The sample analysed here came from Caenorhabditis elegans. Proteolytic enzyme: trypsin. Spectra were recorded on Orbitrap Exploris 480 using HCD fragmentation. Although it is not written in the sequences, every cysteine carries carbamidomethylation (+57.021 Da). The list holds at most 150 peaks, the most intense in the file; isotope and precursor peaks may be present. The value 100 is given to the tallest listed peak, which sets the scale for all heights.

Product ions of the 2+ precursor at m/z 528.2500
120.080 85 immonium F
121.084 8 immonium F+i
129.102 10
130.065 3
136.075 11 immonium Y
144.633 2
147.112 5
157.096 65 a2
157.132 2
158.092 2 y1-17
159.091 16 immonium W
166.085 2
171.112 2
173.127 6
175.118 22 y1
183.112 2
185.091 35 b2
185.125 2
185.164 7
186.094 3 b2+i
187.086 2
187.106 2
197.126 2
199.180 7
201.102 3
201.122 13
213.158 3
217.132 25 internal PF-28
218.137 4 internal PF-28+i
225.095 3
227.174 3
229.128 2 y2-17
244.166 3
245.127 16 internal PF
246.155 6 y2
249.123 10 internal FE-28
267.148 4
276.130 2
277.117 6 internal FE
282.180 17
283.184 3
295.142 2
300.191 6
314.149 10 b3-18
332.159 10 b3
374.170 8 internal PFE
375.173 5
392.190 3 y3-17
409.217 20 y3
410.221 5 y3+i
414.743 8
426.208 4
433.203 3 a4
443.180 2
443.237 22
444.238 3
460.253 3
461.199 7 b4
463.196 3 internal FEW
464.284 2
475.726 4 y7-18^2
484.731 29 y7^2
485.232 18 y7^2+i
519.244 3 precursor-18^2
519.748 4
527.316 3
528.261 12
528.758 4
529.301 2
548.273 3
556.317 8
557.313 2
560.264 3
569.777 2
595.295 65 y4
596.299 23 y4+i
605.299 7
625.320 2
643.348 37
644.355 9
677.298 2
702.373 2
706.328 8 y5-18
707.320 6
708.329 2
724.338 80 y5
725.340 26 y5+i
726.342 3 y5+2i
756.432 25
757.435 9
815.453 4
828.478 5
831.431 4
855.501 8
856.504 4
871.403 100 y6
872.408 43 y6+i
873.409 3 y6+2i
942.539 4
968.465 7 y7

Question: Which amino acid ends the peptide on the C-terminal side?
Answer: Arginine, written R.

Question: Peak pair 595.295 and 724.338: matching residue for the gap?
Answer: The observed gap, 129.043, agrees with the residue mass of glutamate (E), 129.043.

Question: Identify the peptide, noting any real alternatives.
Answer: SPFEWYAR
Chance of being right: 99%

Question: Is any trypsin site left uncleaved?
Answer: No missed sites.

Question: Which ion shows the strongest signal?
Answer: The peak at m/z 871.403 belongs to y6, i.e. the last 6 residues (FEWYAR), charge 1+.